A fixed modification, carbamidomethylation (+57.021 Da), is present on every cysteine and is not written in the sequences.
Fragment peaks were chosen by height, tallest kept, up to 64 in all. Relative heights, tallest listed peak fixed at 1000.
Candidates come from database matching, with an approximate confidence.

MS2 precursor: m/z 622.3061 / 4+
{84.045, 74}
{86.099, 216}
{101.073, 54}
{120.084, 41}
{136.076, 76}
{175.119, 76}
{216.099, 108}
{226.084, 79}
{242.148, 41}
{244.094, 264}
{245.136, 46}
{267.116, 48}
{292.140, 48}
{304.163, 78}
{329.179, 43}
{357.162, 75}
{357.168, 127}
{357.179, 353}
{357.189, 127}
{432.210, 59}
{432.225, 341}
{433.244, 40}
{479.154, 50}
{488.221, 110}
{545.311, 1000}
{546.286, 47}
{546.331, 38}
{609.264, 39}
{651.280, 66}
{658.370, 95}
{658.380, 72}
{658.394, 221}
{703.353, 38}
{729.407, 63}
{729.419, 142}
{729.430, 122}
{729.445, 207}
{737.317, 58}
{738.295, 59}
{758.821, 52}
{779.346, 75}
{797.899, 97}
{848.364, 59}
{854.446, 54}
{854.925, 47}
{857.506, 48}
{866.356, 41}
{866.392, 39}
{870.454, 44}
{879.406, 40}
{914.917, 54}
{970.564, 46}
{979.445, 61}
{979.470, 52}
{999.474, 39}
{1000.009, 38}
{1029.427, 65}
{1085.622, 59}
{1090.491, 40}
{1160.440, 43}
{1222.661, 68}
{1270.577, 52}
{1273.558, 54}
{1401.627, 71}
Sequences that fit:
1. NELMYQLEQDHDLQAILQER, 99%
PTMs: none; Precursor mass error: +1.8 ppm; Share of listed intensity explained: 64%; Cleavages seen: 16 of 19; Taxon: Homo sapiens; Observed mass: 2485.195 Da; Stretches of unproven order: N1-E2, E8-D10
Peaks accounted for: 84.045 = Imm-E-18, 86.099 = Imm-L/I, 101.073 = Imm-Q, 136.076 = Imm-Y, 175.119 = y1, 216.099 = a2, 226.084 = b2-18, 244.094 = b2, 304.163 = y2, 329.179 = a3, 357.179 = b3, 432.225 = y3, 488.221 = b4, 545.311 = y4, 651.280 = b5, 658.394 = y5, 729.430 = y6, 758.821 = b12^2+, 779.346 = b6, 797.899 = y13^2+, 854.446 = y14^2+, 857.506 = y7, 879.406 = b14^2+, 914.917 = b15^2+, 970.564 = y8, 1000.009 = y16^2+, 1085.622 = y9, 1222.661 = y10, 1401.627 = b11

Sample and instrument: The sample was prepared from Homo sapiens. Recorded for this sample: material: induced pluripotent stem cells; strain: 32R1-P32. Proteins were subjected to digestion with trypsin. Tandem mass spectra were obtained on TripleTOF 5600.